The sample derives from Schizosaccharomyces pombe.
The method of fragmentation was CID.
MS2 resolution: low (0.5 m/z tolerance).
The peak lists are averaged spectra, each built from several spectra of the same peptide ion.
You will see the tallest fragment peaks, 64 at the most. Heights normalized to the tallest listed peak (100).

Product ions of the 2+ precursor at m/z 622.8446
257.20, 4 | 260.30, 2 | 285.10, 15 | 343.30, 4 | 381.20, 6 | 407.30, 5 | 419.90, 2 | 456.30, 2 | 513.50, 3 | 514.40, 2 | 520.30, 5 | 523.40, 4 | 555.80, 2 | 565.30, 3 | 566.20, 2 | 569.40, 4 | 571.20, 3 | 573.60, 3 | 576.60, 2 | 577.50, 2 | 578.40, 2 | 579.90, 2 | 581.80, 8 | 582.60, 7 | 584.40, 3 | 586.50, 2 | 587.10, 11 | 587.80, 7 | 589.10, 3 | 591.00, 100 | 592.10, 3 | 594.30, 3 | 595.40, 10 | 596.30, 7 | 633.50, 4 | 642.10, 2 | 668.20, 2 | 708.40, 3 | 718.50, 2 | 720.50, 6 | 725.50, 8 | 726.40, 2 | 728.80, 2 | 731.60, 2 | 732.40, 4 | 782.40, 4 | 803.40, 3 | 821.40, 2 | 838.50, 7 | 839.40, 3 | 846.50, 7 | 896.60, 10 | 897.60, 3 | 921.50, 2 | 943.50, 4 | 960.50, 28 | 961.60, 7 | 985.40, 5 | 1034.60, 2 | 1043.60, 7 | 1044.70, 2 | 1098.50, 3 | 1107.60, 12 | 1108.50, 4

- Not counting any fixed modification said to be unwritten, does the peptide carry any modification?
  Yes. Present: oxidation on M8.

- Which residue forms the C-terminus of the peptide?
  Lysine [K].

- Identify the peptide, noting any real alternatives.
  HFNNVLIM[+15.9949]LK
Certainty: 0.99

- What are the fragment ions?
  257.20 is a2 | 260.30 is y2 | 285.10 is b2 | 381.20 is b3-H2O | 407.30 is y3 | 520.30 is y4 | 594.30 is b5-H2O | 595.40 is b5-NH3 | 633.50 is y5 | 708.40 is b6-NH3 | 725.50 is b6 | 726.40 is b6 13C | 732.40 is y6 | 821.40 is b7-NH3 | 838.50 is b7 | 839.40 is b7 13C | 846.50 is y7 | 943.50 is y8-NH3 | 960.50 is y8 | 961.60 is y8 13C | 985.40 is b8 | 1098.50 is b9 | 1107.60 is y9 | 1108.50 is y9 13C

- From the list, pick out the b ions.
  b2, b6, b7, b8 and b9.

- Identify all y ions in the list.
  y2, y3, y4, y5, y6, y7, y8 and y9.